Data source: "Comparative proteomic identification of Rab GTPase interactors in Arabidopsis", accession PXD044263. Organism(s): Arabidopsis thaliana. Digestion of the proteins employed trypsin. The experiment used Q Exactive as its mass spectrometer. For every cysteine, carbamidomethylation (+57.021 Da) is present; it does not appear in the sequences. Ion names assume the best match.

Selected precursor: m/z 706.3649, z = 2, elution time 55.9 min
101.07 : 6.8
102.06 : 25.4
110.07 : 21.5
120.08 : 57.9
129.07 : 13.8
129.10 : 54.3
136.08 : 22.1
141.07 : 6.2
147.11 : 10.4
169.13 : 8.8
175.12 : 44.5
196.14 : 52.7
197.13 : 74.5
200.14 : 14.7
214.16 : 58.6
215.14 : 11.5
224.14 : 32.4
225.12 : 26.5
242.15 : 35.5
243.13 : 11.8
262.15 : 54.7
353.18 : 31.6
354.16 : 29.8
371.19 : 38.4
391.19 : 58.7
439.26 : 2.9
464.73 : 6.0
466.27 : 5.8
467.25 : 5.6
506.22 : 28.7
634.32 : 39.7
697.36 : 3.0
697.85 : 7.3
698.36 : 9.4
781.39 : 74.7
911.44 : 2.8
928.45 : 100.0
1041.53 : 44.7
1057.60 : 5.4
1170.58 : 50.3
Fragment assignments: 175.12 [y1+], 262.15 [y2+], 391.19 [y3+], 506.22 [y4+], 634.32 [y5+], 781.39 [y6+], 928.45 [y7+], 464.73 [y7++], 1041.53 [y8+], 1170.58 [y9+], 242.15 [b2+], 371.19 [b3+], 224.14 [b2-H2O+], 225.12 [b2-NH3+], 353.18 [b3-H2O+], 354.16 [b3-NH3+], 466.27 [b4-H2O+], 467.25 [b4-NH3+], 101.07 [a1+], 214.16 [a2+], 697.36 [precursor-H2O++], 697.85 [precursor-NH3++], 215.14 [int. LE-CO], 243.13 [int. LE], 102.06 [imm(E)], 120.08 [imm(F)], 698.36 [precursor-NH3++ M+1]
Suggested sequence: QLEIFFKDESR
Confidence: confident
Elemental formula: C64H98N16O20
Matched intensity: 76%
Cleavages seen: 9 of 10
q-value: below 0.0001
Order not fixed by the main ion series: Q1-L2